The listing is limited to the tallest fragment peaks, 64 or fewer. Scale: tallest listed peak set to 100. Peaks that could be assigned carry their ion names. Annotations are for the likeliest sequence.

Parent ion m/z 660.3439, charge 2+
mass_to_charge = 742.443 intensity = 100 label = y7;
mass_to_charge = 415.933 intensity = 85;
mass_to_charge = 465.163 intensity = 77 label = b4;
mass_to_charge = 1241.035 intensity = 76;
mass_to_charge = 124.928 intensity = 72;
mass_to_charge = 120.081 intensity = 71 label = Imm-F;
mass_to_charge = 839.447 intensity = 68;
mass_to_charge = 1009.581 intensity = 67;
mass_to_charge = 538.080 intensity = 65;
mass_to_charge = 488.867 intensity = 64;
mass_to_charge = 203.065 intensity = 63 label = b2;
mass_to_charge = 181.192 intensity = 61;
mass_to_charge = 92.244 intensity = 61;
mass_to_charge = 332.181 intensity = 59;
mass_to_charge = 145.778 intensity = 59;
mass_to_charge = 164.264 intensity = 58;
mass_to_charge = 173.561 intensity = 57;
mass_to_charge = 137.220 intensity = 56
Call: DSFDLPVGKDVK (confidence 65%)
Measured neutral mass: 1318.673 Da

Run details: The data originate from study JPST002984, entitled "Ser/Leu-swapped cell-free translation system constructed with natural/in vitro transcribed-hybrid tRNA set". Experimental condition: organism: none (cell-free translation system, Escherichia coli components); material: cell-free translation products (peptides). Protease for the digest: trypsin. Note that the data were acquired on Q Exactive with HCD fragmentation.